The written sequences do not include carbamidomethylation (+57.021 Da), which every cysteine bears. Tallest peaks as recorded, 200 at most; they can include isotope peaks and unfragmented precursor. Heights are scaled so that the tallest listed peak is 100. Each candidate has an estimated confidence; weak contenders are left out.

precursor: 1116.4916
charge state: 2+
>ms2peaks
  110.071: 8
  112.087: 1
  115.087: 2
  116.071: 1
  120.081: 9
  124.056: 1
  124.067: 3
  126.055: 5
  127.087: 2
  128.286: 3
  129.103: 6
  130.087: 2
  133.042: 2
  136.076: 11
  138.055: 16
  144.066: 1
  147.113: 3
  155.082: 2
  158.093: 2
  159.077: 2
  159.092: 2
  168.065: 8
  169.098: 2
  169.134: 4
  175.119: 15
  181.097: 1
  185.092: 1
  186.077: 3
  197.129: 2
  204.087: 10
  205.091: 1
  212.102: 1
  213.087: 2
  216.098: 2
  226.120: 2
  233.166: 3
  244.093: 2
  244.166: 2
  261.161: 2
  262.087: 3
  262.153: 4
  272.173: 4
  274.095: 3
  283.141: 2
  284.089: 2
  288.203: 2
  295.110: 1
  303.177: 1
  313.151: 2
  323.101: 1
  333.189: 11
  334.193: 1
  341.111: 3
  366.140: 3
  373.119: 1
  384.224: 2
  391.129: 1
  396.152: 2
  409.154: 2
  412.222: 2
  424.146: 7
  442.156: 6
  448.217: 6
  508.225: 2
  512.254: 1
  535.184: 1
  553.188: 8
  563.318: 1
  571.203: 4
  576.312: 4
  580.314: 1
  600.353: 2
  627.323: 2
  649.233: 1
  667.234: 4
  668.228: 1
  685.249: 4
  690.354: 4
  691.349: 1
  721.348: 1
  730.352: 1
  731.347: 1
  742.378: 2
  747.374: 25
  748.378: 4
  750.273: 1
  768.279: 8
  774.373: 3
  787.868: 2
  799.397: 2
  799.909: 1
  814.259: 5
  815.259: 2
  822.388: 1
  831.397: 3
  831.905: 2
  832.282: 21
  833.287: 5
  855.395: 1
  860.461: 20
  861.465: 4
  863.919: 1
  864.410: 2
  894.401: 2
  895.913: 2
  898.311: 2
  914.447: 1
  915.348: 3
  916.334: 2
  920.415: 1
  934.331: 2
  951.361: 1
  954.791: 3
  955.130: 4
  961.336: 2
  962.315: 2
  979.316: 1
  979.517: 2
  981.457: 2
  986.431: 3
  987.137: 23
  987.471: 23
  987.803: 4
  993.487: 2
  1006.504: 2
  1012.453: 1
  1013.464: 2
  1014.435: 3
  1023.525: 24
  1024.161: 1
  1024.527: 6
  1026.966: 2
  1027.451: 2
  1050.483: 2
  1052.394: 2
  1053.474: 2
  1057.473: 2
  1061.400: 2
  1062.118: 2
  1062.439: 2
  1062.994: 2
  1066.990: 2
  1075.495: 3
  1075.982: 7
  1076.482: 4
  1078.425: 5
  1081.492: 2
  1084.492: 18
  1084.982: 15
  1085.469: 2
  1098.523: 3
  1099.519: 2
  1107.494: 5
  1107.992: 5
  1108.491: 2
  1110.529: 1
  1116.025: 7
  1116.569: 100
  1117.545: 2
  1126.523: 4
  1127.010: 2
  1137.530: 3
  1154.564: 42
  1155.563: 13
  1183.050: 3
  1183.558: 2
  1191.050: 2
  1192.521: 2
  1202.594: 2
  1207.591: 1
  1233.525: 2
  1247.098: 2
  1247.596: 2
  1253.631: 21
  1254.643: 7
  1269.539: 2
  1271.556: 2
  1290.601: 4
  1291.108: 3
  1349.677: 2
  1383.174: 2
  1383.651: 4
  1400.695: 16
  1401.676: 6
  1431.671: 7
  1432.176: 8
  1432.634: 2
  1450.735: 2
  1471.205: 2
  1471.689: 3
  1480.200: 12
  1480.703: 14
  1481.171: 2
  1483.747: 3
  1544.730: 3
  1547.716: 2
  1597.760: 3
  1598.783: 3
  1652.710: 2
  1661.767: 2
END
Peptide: EN(-nh3)GGTENM(ox)FVMYLGNKDASR
Confidence in the match: leaning
Precursor neutral mass: 2230.969 Da
Assigned peaks: 1154.564 y10, 747.374 y7, 1023.525 y9, 832.282 b8, 1253.631 y11, 860.461 y8, 1084.492 prec-CH4SO^2, 1400.695 y12, 175.119 y1, 1155.563 y10 iso1, 136.076 Y immonium, 333.189 y3, 120.081 F immonium, 553.188 b6-H2O, 768.279 b8-CH4SO, 424.146 b5-H2O, 1254.643 y11 iso1, 442.156 b5, 448.217 y4, 1024.527 y9 iso1, 814.259 b8-H2O, 1107.494 prec-H2O^2, 833.287 b8 iso1, 1078.425 b10, 1107.992 prec-H2O^2 iso1, 690.354 y6, 262.153 y2, 685.249 b7, 667.234 b7-H2O, 576.312 y5, 748.378 y7 iso1, 571.203 b6, 861.465 y8 iso1, 1483.747 y13-CH4SO, 831.397 y14^2, 915.348 b9-CH4SO, 341.111 b4, 262.087 int(NM(ox)), 1137.530 y10-NH3, 774.373 y13^2, 799.397 y14-CH4SO^2, 742.378 y13-CH4SO^2, 1108.491 prec-H2O^2 iso2, 831.905 y14^2 iso1, 895.913 y15^2, 409.154 int(NM(ox)F), 627.323 y11^2, 1547.716 y13, 1661.767 y14, 961.336 b9-H2O, 1061.400 b10-NH3, 815.259 b8-H2O iso1, 962.315 b9-NH3, 1006.504 y9-NH3, 216.098 int(GGT), 508.225 int(NM(ox)FV), 284.089 b3, 159.077 int(GT), 244.093 int(EN), 158.093 y1-NH3, 295.110 int(M(ox)F), 668.228 b7-NH3, 730.352 y7-NH3, 863.919 y15-CH4SO^2, 112.087 R-NH3 immonium, 822.388 y14-H2O^2, 323.101 b4-H2O, 373.119 int(ENM(ox)-H2O), 391.129 int(ENM(ox)), 334.193 y3 iso1

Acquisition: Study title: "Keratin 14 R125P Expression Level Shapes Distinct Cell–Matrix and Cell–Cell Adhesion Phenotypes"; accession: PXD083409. Sampled organism(s): Homo sapiens. Experimental condition: material: integrin adhesion complexes from keratinocytes; time: 72 h culture; extract: DTBP-crosslinked integrin adhesion complex isolation, in-gel trypsin digestion. The digestion used trypsin. Acquired on Q Exactive HF.